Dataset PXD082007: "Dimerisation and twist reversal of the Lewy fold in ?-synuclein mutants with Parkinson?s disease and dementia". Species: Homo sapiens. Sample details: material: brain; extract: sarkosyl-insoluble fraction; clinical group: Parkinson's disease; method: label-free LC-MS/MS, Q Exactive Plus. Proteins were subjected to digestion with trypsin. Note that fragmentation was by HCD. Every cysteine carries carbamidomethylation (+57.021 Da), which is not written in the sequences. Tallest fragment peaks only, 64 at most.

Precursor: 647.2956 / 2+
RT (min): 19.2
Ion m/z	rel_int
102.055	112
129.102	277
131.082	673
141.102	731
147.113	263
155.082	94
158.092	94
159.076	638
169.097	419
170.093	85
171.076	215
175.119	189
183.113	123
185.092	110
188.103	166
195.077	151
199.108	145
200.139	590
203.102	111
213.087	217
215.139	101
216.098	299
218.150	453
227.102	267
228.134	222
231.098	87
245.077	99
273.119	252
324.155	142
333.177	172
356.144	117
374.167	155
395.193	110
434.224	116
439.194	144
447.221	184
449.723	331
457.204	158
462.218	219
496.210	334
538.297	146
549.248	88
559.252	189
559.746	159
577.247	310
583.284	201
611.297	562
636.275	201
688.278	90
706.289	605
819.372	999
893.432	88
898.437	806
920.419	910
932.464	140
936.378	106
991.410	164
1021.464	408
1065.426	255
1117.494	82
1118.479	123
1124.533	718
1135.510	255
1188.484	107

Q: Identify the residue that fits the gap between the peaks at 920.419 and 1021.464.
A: Taking the difference yields 101.045, in agreement with threonine (T), residue mass 101.048.

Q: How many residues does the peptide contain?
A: 12 residues in total.

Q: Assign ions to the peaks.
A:
y1 +K 147.113
y2 +A 218.150
y3 +D 333.177
y4 +E 462.218
y5 +D 577.247
y6 +E 706.289
y7 +I 819.372
y8 +T 920.419
y9 +T 1021.464
y10 +N 1135.510
b2 +SA 159.076
b3 +N 273.119
b4 +T 374.167
y1-18 129.102
y2-18 200.139
y6-18 688.278
y10-18 1117.494
y10-17 1118.479
y10-18(2+) 559.252
y10-17(2+) 559.746
b5-18 457.204
a2 131.082
internal-TT-18 185.092
internal-NT-28 188.103
internal-TT 203.102
internal-TI 215.139
internal-NT 216.098
internal-ED 245.077
immonium E 102.055

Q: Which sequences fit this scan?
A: SANTTIEDEDAK
Match probability: 0.99

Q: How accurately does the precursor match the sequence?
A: The theoretical value, m/z 647.2939, yields a relative error of +2.7 ppm.